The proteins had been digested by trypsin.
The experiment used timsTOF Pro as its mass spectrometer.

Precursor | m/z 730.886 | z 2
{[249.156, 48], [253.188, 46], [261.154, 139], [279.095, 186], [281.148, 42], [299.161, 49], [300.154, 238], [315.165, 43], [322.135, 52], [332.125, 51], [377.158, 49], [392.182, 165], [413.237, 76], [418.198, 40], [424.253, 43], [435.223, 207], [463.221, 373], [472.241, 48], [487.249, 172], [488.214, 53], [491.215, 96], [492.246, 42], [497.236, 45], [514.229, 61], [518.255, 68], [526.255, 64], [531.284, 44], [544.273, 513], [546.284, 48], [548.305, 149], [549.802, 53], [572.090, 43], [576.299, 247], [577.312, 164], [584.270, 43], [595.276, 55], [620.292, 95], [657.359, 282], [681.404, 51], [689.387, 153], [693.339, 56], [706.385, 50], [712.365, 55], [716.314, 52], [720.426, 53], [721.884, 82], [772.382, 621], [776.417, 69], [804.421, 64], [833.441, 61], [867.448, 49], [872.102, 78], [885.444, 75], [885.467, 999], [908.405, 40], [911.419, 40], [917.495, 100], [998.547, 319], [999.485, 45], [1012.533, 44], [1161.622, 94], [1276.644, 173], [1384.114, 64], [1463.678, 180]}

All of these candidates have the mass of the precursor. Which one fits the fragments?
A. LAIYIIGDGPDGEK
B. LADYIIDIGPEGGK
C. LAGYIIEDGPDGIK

B, namely LADYIIDIGPEGGK. Series b and y, matched ions: 1 for A, 15 for B and 2 for C.

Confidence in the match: 0.99
Peak identities:
* 261.154 = y3 +GGK
* 487.249 = y5 +PE
* 544.273 = y6 +G
* 657.359 = y7 +I
* 772.382 = y8 +D
* 885.467 = y9 +I
* 998.547 = y10 +I
* 1161.622 = y11 +Y
* 1276.644 = y12 +D
* 300.154 = b3 +LAD
* 463.221 = b4 +Y
* 576.299 = b5 +I
* 689.387 = b6 +I
* 804.421 = b7 +D
* 917.495 = b8 +I
* 526.255 = y6-H2O
* 867.448 = y9-H2O
* 435.223 = a4
* 548.305 = a5
* 776.417 = a7
* 721.884 = prec-H2O++
* 392.182 = internal DYI